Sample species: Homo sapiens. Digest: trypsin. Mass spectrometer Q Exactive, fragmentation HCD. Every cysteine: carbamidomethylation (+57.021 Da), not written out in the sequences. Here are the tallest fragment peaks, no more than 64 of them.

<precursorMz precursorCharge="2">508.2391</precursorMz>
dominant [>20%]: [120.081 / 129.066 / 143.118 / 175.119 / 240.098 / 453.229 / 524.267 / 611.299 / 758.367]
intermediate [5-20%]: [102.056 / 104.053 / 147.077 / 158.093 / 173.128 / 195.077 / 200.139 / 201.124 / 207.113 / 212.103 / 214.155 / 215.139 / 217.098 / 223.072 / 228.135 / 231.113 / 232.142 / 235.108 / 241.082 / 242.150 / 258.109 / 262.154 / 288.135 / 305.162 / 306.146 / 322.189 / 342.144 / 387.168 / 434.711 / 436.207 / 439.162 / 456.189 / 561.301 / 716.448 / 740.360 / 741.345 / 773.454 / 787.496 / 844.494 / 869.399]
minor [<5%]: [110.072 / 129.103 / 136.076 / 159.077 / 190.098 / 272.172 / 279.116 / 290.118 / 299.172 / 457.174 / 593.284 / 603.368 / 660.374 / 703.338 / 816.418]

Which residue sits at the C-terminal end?
That is arginine (R).

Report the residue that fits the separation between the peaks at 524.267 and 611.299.
It works out to 87.032, which fits serine (S) (residue mass 87.032).

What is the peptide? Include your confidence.
EQFSAMFR, 0.99

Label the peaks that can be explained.
120.08	imm F
611.30	y5
758.37	y6
240.10	b2-H2O
524.27	y4
453.23	y3
175.12	y1
322.19	y2
102.06	a1
305.16	y2-NH3
258.11	b2
158.09	y1-NH3
207.11	int FS-CO
740.36	y6-H2O
436.21	y3-NH3
288.14	int FSA-H2O
235.11	int FS
387.17	b3-H2O
869.40	y7-NH3
104.05	imm M
241.08	b2-NH3
306.15	int FSA
217.10	int FS-H2O
434.71	y7-H2O^2
741.35	y6-NH3
279.12	int MF
593.28	y5-H2O
159.08	int SA
290.12	int SAM